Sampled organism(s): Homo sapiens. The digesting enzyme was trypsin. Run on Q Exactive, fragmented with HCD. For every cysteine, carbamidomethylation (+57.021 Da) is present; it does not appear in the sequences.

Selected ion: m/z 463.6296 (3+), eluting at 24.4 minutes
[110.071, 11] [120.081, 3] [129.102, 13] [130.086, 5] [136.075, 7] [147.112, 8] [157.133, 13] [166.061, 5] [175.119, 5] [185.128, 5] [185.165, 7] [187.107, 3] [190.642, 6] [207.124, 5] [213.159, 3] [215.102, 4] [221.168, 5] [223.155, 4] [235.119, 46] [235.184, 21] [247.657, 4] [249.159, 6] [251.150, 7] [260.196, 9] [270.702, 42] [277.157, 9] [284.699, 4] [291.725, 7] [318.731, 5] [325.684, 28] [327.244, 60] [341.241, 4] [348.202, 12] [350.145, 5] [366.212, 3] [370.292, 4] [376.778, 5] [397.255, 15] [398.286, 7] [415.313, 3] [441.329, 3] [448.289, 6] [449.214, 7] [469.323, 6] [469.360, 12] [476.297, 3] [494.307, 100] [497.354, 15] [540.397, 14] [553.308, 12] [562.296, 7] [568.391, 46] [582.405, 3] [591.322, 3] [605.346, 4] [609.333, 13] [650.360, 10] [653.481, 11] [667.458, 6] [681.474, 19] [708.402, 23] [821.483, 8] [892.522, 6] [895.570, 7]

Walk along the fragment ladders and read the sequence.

The neutral mass calculated from the precursor m/z 463.6296 and charge 3+ is 1387.867 Da.

The y ladder begins at 19.018 (water plus a proton) and is read from the C-terminus:
y1 147.112: +128.094 = K
y2 260.196: +113.084 = L/I
y3 397.255: +137.059 = H
y4 494.307: +97.052 = P
y5 609.333: +115.026 = D
y6 708.402: +99.069 = V
y7 821.483: +113.081 = L/I
y8 892.522: +71.039 = A
Spacing between the final y ion and MH+: 496.35 = a gap, left open

In the b series, reading runs from the N-terminus and begins at a proton (1.007):
b? 398.286: +397.279 = a gap, left open
b? 497.354: +99.068 = V
b? 568.391: +71.037 = A
b? 681.474: +113.083 = L/I
b? 895.570: +214.096 = maybe D + V; order not shown

These singly charged ions give only part of the sequence: [gap 397.279]VALVDPHLK. Leu and Ile weigh the same, so both are written L.

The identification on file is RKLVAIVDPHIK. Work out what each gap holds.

397.279: RKL, 397.280 by calculation
Calculated mass 1387.866 Da; observed 1387.867 Da.

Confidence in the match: almost certain, 99%
Marked peaks:
110.071,imm(H)
129.102,y1-H2O
130.086,y1-NH3
147.112,y1
157.133,int. AI-CO
185.128,int. AI
185.165,int. LV-CO
187.107,int. VD-CO
190.642,b3-H2O 2+
207.124,int. PH-CO
213.159,int. LV
215.102,int. VD
223.155,int. HI-CO
235.119,int. PH
247.657,y4 2+
251.150,int. HI
260.196,y2
284.699,b5 2+
341.241,b6 2+
348.202,int. PHI
350.145,int. DPH
370.292,a3
397.255,y3
398.286,b3
448.289,b8 2+
449.214,int. VDPH
469.360,a4
476.297,y4-H2O
494.307,y4
497.354,b4
540.397,a5
568.391,b5
591.322,y5-H2O
609.333,y5
653.481,a6
681.474,b6
708.402,y6
821.483,y7
892.522,y8
895.570,b8